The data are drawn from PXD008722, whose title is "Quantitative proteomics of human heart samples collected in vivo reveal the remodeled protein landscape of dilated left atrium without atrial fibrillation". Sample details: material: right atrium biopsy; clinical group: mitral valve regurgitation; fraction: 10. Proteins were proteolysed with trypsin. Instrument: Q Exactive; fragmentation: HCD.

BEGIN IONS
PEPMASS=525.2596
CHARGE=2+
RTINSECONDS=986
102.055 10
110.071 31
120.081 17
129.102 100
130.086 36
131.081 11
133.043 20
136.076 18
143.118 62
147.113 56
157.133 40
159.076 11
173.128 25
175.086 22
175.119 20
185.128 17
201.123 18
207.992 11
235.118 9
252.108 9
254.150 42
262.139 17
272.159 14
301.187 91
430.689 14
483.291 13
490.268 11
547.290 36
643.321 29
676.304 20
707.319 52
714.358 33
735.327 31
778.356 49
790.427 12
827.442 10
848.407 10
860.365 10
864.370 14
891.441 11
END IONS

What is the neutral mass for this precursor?
The value is 1048.505 Da, the product of (m/z − 1.00728) and 2.

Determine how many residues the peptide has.
10 residues in total.

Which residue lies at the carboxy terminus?
Lysine (K).

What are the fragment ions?
y1-H2O: 129.102
y1-NH3: 130.086
a2: 131.081
Imm-C(cam): 133.043
y1: 147.113
b2: 159.076
b3-H2O: 254.150
b3: 272.159
y5-CH4SO: 483.291
y4: 490.268
y5: 547.290
y6-CH4SO: 643.321
y6: 707.319
y7-CH4SO: 714.358
y7: 778.356
y8-CH4SO: 827.442
y8: 891.441

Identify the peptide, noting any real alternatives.
ASLAC(cam)GPM(ox)VK (0.99)

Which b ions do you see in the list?
b2 and b3.